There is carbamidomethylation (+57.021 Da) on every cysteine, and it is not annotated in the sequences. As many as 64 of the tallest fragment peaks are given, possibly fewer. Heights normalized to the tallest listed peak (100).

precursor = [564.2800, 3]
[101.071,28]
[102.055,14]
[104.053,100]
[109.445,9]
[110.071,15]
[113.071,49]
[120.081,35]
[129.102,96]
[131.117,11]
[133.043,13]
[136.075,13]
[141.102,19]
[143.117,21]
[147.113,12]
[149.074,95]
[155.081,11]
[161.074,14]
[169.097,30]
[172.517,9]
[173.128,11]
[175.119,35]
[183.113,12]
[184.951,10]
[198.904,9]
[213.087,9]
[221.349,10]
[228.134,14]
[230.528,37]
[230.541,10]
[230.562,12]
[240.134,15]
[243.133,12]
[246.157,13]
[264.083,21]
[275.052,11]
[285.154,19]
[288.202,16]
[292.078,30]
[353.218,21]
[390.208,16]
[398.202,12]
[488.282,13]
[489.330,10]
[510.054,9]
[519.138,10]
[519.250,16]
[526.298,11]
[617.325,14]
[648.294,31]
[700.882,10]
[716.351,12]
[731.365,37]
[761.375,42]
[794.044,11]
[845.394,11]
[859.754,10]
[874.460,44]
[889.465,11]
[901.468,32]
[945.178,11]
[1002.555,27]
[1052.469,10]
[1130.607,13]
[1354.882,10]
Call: MCPATQKLIEESQR, 99%
Modified residues: only the fixed ones | Molecular formula: C69H119N21O24S2 | Precursor error: +0.2 ppm | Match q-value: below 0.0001 | Protein: Pinin (PNN, Q9H307) | Protein positions: 248-261 | Precursor neutral mass: 1689.818 Da
Identified fragments: 101.071 (imm. Q) | 102.055 (imm. E) | 104.053 (imm. M) | 133.043 (imm. C(cam)) | 175.119 (y1) | 264.083 (a2) | 292.078 (b2) | 390.208 (y3) | 398.202 (internal PATQ) | 519.250 (y4) | 526.298 (internal PATQK) | 648.294 (y5) | 761.375 (y6) | 874.460 (y7) | 1002.555 (y8) | 1130.607 (y9)

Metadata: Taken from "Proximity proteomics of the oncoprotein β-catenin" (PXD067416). The biological source of the sample is Homo sapiens. The digest was prepared with trypsin. Data were collected with HCD fragmentation on LTQ Orbitrap Velos.